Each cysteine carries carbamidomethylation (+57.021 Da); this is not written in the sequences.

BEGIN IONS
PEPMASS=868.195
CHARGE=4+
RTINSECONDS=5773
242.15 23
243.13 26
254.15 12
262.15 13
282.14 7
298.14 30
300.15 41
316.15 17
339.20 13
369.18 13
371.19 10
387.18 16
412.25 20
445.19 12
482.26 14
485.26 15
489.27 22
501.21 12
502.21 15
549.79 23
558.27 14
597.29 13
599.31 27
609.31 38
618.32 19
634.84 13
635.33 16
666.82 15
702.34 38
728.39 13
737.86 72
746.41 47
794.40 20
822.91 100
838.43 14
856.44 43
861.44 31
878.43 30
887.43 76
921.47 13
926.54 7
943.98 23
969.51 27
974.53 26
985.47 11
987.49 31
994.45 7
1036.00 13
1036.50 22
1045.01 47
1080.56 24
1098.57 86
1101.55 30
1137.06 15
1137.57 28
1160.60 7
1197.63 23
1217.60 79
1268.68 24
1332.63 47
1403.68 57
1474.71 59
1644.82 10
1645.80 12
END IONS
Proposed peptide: LGLQSVEELEVAIDSLEGIAADGGELDKENLSR [99%]
Modifications: none | Elemental formula: C147H245N39O57 | Theoretical neutral mass: 3468.7472 Da | Share of listed intensity explained: 84% | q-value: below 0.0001 | Source protein: Cathepsin propeptide inhibitor domain-containing protein (PTTT1_LOCUS478, A0A8J9SWT6) | Observed mass: 3468.751 Da | Residues whose order the peaks leave open: L1-Q4, S5-E8, G24-E25, N30-L31, S32-R33
Identified fragments: internal-LQ = 242.15 | internal-EL = 243.13 | y2 = 262.15 | internal-EVA-H2O = 282.14 | internal-SVE-H2O = 298.14 | internal-EVA = 300.15 | internal-SVE = 316.15 | internal-EGIA = 371.19 | internal-AIDS = 387.18 | b4 = 412.25 | internal-SVEE = 445.19 | b5-NH3 = 482.26 | y4 = 489.27 | y11(2+) = 609.31 | y5 = 618.32 | y12(2+) = 666.82 | y13(2+) = 702.34 | y14(2+) = 737.86 | y6 = 746.41 | y15(2+) = 794.40 | y16(2+) = 822.91 | b8-H2O = 838.43 | b8 = 856.44 | y7 = 861.44 | y17-H2O(2+) = 878.43 | y17(2+) = 887.43 | y18(2+) = 943.98 | b9 = 969.51 | y8 = 974.53 | y19(2+) = 987.49 | y20-H2O(2+) = 1036.00 | y20-NH3(2+) = 1036.50 | y20(2+) = 1045.01 | b10-H2O = 1080.56 | b10 = 1098.57 | y21(2+) = 1101.55 | y22(2+) = 1137.06 | y10 = 1160.60 | b11 = 1197.63 | y11 = 1217.60 | b12 = 1268.68 | y12 = 1332.63 | y13 = 1403.68 | y14 = 1474.71 | y16 = 1644.82

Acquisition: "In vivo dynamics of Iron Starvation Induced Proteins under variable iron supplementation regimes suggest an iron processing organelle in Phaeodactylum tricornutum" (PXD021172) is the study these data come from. The sample is from Phaeodactylum tricornutum. Sample details: material: cells. Digest: trypsin. The instrument used was Q Exactive Plus.